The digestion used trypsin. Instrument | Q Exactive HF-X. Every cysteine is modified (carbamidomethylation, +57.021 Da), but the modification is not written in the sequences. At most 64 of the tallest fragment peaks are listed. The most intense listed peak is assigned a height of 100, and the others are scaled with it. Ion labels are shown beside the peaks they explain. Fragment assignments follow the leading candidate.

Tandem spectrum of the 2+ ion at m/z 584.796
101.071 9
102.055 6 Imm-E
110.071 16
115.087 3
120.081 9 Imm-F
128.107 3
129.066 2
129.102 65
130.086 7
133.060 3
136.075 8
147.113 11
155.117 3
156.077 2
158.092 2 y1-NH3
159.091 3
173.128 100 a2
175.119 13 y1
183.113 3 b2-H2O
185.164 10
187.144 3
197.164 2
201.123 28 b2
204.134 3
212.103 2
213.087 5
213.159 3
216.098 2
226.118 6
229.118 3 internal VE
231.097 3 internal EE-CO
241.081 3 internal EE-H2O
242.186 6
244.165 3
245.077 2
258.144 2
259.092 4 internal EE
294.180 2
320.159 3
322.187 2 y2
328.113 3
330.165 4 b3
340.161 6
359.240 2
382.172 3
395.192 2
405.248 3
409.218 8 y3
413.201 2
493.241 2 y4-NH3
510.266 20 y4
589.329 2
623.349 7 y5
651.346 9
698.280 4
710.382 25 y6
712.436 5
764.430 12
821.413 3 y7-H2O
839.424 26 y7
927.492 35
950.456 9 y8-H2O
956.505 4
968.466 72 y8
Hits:
1. TVEESITSFR (near certain, 99%)
Modifications: none
Calculated monoisotopic mass: 1167.5772 Da
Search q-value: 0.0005
Peptide ends: one end was not made by the enzyme